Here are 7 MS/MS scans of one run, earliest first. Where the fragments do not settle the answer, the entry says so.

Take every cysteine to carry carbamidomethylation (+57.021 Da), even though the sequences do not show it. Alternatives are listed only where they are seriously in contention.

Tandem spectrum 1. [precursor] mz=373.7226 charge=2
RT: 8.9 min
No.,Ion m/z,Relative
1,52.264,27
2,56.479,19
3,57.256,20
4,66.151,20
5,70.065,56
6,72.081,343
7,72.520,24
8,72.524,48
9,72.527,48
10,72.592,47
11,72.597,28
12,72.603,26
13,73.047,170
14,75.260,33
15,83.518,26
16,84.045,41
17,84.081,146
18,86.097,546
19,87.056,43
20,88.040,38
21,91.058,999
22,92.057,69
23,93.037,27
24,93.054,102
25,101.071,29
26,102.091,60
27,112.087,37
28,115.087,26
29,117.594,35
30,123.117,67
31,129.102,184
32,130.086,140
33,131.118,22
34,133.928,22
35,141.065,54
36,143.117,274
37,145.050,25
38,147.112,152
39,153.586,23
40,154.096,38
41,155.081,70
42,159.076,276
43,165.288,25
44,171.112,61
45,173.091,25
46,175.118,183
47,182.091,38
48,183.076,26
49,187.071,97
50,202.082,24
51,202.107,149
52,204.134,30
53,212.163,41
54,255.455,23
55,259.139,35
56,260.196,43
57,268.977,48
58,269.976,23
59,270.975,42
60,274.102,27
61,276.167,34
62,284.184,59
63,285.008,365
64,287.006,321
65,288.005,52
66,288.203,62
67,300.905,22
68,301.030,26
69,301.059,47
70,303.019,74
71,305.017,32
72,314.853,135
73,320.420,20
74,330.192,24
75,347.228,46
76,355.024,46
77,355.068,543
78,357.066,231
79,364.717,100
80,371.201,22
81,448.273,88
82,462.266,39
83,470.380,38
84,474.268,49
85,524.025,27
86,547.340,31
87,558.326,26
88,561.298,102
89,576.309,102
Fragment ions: 147.112 is y1, 260.196 is y2, 347.228 is y3, 448.273 is y4, 547.340 is y5, 129.102 is y1-H2O, 130.086 is y1-NH3, 182.091 is b2-H2O, 183.076 is b2-NH3, 101.071 is a1, 364.717 is p-H2O++, 72.081 is imm V, 84.045 is imm Q-NH3, 84.081 is imm K-NH3, 86.097 is imm L/I
Call: QAVTSLK
Confidence in the match: 0.98
Modifications: none; Elemental formula: C32H59N9O11; Bonds covered: 5 of 6; Protein match: Putative periplasmic serine endoprotease DegP-like (NITMOv2_3472, A0A0K2GG75); Neutral mass: 745.431 Da

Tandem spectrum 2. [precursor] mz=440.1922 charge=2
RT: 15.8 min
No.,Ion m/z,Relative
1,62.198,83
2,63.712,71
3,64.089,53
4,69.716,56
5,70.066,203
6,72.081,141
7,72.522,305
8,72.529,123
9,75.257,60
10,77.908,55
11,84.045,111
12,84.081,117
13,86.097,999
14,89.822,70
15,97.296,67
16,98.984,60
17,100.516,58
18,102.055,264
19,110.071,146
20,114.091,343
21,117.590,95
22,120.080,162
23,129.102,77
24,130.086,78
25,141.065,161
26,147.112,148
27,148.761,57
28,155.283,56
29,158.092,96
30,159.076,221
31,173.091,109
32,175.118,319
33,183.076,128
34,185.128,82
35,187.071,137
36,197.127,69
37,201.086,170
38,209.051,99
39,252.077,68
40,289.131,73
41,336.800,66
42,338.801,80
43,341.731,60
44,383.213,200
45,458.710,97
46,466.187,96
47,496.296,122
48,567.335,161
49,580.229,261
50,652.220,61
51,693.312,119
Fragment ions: 175.118 is y1, 466.187 is y3, 580.229 is y4, 693.312 is y5, 187.071 is b2, 158.092 is y1-NH3, 289.131 is y2-NH3, 159.076 is a2, 84.045 is imm E-H2O, 86.097 is imm L/I, 102.055 is imm E
Call: GELNCMR
Confidence in the match: 0.98
Modifications: only the fixed ones; Elemental formula: C33H58N12O12S2; Bonds covered: 4 of 6; Protein match: lipopolysaccharide heptosyltransferase II (NITMOv2_3518, A0A0K2GG35); Neutral mass: 878.370 Da

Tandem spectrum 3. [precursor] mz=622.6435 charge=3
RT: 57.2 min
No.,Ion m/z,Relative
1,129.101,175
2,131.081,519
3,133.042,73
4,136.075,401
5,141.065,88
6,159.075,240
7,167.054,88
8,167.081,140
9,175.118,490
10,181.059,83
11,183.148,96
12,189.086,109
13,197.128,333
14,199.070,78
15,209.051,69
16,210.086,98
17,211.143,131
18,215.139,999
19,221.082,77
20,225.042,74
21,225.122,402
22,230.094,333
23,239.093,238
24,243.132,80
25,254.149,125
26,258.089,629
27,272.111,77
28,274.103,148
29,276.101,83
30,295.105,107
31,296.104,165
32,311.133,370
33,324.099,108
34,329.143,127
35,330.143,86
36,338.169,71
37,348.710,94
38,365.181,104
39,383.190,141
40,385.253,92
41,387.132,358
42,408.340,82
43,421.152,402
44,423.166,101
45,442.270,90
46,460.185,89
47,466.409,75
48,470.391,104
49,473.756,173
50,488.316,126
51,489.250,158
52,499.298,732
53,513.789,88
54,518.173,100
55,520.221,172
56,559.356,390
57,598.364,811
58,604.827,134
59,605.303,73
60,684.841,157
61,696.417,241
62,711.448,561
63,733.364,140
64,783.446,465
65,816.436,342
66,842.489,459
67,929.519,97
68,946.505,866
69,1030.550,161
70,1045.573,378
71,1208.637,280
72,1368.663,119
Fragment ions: 175.118 is y1, 488.316 is y4, 559.356 is y5, 696.417 is y6, 348.710 is y6++, 783.446 is y7, 946.505 is y8, 473.756 is y8++, 1045.573 is y9, 1208.637 is y10, 604.827 is y10++, 1368.663 is y11, 684.841 is y11++, 733.364 is y12++, 243.132 is b2, 225.122 is b2-H2O, 383.190 is b4-H2O, 215.139 is a2, 421.152 is internal-PCY, 423.166 is internal-CYV, 520.221 is internal-PCYV, 133.042 is imm C(cam), 136.075 is imm Y
Call: ELGTPCYVYSHATLVR
Confidence in the match: 0.99
Modifications: only the fixed ones; Elemental formula: C83H128N22O25S; Bonds covered: 11 of 15; Protein match: Diaminopimelate decarboxylase (lysA, A0A0K2G781); Neutral mass: 1864.909 Da

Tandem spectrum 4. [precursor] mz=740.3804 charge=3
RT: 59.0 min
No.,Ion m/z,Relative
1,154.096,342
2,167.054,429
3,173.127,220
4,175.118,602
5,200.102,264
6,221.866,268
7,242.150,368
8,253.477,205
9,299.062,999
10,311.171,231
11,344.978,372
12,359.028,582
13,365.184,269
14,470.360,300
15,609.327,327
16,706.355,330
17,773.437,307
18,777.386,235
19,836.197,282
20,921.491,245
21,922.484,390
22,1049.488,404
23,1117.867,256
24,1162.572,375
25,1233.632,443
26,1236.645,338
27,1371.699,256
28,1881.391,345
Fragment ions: 175.118 is y1, 706.355 is y6, 777.386 is y7, 1049.488 is y10, 1162.572 is y11, 1233.632 is y12, 200.102 is b2, 1371.699 is b14, 242.150 is internal-AAV
Call: QATVIAAGHHALSNAAAVMTER
Confidence in the match: 0.90
Modifications: none; Elemental formula: C93H155N31O30S; Bonds covered: 8 of 21; Protein match: Glutamine-dependent NAD(+) synthetase (nadE, A0A0K2G9R3); Neutral mass: 2218.119 Da

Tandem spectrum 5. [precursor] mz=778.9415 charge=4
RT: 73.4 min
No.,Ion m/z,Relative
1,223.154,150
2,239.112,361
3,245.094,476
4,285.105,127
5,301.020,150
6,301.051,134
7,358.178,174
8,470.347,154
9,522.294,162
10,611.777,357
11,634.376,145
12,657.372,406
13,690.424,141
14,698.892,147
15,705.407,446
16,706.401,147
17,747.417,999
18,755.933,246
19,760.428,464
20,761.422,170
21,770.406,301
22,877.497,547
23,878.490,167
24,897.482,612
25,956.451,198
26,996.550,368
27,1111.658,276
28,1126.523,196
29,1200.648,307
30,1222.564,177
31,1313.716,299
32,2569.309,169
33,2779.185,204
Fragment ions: 877.497 is y7, 705.407 is y12++, 755.933 is y13++, 690.424 is b7, 522.294 is b11++, 747.417 is y13-NH3++
Call: ILGVAHVPGAQIAFLDTPGLHKPQHLLNR
Confidence in the match: 0.60
Could also be: anything else - 0.40
Neutral mass: 3111.737 Da

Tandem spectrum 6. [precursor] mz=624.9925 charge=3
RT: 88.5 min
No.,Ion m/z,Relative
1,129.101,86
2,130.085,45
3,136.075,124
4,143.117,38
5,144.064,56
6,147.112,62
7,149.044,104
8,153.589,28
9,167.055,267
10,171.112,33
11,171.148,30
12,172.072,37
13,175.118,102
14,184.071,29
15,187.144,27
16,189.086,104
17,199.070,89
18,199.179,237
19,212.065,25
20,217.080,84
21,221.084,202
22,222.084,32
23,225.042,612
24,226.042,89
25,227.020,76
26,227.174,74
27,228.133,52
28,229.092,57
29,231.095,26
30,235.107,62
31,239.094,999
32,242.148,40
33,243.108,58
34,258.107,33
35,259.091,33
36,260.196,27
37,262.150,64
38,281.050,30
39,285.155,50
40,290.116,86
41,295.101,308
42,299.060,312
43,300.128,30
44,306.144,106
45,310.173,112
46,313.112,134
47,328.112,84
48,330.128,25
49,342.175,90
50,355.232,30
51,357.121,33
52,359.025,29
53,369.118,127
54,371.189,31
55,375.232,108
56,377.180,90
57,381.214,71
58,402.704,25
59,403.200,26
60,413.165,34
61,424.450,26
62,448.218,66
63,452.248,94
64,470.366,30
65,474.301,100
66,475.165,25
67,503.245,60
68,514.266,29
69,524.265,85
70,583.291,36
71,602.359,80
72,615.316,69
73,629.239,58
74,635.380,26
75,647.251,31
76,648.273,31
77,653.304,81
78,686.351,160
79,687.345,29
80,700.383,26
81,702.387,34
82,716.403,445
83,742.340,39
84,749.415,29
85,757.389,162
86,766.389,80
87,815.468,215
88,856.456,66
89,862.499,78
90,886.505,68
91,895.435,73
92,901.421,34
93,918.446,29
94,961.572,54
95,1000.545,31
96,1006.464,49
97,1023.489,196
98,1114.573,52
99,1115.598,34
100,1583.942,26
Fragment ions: 147.112 is y1, 310.173 is y2, 381.214 is y3, 452.248 is y4, 615.316 is y5, 686.351 is y6, 757.389 is y7, 856.456 is y8, 227.174 is b2, 918.446 is b10, 129.101 is y1-H2O, 130.085 is y1-NH3, 583.291 is b6-NH3, 901.421 is b10-NH3, 199.179 is a2, 136.075 is imm Y
Call: ILGNMAFGGGVVAAYAAYK
Confidence in the match: 0.99
Modifications: none; Elemental formula: C87H133N21O23S; Bonds covered: 10 of 18; Protein match: Cytochrome ubiquinol oxidase subunit I (NITMOv2_3643, A0A0K2GGF2); Neutral mass: 1871.956 Da
Further peaks fit a co-eluting peptide: IIQELEAMFR [z=2] - 175.118 is y1, 355.232 is b3, 524.265 is y4, 653.304 is y5, 766.389 is y6, 895.435 is y7, 1023.489 is y8

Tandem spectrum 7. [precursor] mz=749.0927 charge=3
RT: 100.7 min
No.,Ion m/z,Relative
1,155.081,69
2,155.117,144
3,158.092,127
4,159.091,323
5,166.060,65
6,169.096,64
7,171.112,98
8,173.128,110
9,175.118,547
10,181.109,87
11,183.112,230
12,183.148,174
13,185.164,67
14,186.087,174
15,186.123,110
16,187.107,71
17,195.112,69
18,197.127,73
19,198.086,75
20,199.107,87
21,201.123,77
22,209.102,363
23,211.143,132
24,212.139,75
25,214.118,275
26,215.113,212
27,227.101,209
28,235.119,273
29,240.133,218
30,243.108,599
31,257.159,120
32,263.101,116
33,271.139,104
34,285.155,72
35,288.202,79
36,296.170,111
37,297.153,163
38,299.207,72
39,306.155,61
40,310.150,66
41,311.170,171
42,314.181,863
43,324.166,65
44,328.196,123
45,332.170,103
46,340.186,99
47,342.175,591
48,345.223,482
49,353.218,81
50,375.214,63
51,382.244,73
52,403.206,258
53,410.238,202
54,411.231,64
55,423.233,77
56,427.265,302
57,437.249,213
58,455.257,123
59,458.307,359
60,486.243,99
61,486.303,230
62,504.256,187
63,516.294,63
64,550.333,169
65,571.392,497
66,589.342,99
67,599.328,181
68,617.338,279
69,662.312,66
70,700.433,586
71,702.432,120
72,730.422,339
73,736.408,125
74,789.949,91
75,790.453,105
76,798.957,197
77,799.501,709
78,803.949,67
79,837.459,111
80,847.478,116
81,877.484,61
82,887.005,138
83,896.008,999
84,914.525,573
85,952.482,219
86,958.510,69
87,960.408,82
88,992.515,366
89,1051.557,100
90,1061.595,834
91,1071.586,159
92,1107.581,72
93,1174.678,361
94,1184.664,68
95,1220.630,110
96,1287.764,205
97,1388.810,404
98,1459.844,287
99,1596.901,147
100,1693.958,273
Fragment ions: 175.118 is y1, 288.202 is y2, 345.223 is y3, 458.307 is y4, 571.392 is y5, 700.433 is y6, 799.501 is y7, 914.525 is y8, 1061.595 is y9, 1174.678 is y10, 1287.764 is y11, 1388.810 is y12, 1459.844 is y13, 730.422 is y13++, 1596.901 is y14, 798.957 is y14++, 1693.958 is y15, 847.478 is y15++, 896.008 is y16++, 186.087 is b3, 243.108 is b4, 342.175 is b5, 455.257 is b6, 958.510 is b11, 1071.586 is b12, 1184.664 is b13, 328.196 is y3-NH3, 789.949 is y14-H2O++, 887.005 is y16-H2O++, 324.166 is b5-H2O, 437.249 is b6-H2O, 158.092 is a3, 215.113 is a4, 314.181 is a5, 427.265 is a6, 171.112 is internal-LG, 181.109 is internal-HA-CO, 183.148 is internal-IP-CO, 195.112 is internal-PP, 209.102 is internal-HA, 211.143 is internal-IP, 214.118 is internal-GGV, 235.119 is internal-PH, 263.101 is internal-FD, 285.155 is internal-AGGV, 306.155 is internal-PHA, 310.150 is internal-HAT, 332.170 is internal-PPH, 403.206 is internal-PPHA, 423.233 is internal-HATL, 504.256 is internal-PPHAT, 617.338 is internal-PPHATL, 790.453 is y14-H2O++ isotope
Call: GAGGVIPPHATLIFDVELLGLR
Confidence in the match: 0.99
Modifications: none; Elemental formula: C104H169N27O28; Bonds covered: 19 of 21; Protein match: Peptidyl-prolyl cis-trans isomerase (fbp, A0A0K2G7T4); Neutral mass: 2244.256 Da
Further peaks fit a co-eluting peptide: GTNDKESPMPAIHKPPISLSLPELAAVDTWLYVR [z=5] - 550.333 is y4, 736.408 is y5, 837.459 is y6, 952.482 is y7, 960.408 is b9, 1051.557 is y8

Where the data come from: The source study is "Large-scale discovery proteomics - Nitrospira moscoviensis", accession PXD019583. Species sampled: Nitrospira moscoviensis. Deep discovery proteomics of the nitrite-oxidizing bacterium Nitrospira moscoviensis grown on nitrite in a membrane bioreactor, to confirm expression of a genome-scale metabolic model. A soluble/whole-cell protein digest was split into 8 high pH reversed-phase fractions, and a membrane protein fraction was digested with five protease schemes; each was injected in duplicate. Experimental condition: run type: fraction series; strain: M-1; genome: NZ_CP011801.1; material: cells; medium: NOB mineral salts medium with nitrite; setting: membrane bioreactor, steady state; extract: soluble protein fraction, high pH reversed-phase fractionated; fraction: high pH fraction 8. Digested with trypsin. The instrument in this experiment was Q Exactive.